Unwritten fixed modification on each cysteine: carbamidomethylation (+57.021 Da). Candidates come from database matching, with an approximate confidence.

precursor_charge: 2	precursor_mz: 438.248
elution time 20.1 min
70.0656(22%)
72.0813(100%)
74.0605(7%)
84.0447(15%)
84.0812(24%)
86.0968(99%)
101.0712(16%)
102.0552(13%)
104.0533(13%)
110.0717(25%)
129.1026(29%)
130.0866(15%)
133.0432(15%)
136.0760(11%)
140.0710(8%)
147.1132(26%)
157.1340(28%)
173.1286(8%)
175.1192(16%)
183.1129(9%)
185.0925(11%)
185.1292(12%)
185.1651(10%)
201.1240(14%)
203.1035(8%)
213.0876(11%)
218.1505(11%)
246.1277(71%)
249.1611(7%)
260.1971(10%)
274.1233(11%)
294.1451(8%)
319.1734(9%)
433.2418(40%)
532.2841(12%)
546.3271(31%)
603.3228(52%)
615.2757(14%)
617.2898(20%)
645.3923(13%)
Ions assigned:
* 72.0813 = imm(V)
* 86.0968 = imm(L/I)
* 433.2418 = y4
* 546.3271 = y5
* 129.1026 = y1-H2O
* 147.1132 = y1
* 84.0812 = imm(K-NH3)
* 101.0712 = imm(Q)
* 84.0447 = imm(E-H2O)
* 130.0866 = y1-NH3
* 201.1240 = y2-NH3
* 102.0552 = a1
* 645.3923 = y6
* 218.1505 = y2
* 213.0876 = b2-H2O
* 203.1035 = a2
* 74.0605 = imm(T)
Possible peptides:
* ETVLSQAK, 99%
Molecular formula: C37H66N10O14
Intensity explained: 54%
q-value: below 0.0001
Protein: A-kinase anchor protein 5 (Akap5, D3YVF0)
Neutral mass: 874.481 Da

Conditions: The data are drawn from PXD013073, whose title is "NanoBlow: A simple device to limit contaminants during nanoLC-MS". Source organism: Mus musculus. The study tests a simple gas-curtain device (NanoBlow) that keeps contaminant ions out of the mass spectrometer inlet during nanoLC-MS. A mouse brain tryptic digest was injected repeatedly at two peptide loads to follow contaminant build-up and peptide identifications over many injections. Experimental condition: material: brain tryptic digest; dose: 100 ng peptide injected. Digested with trypsin. Setup: Q Exactive, HCD.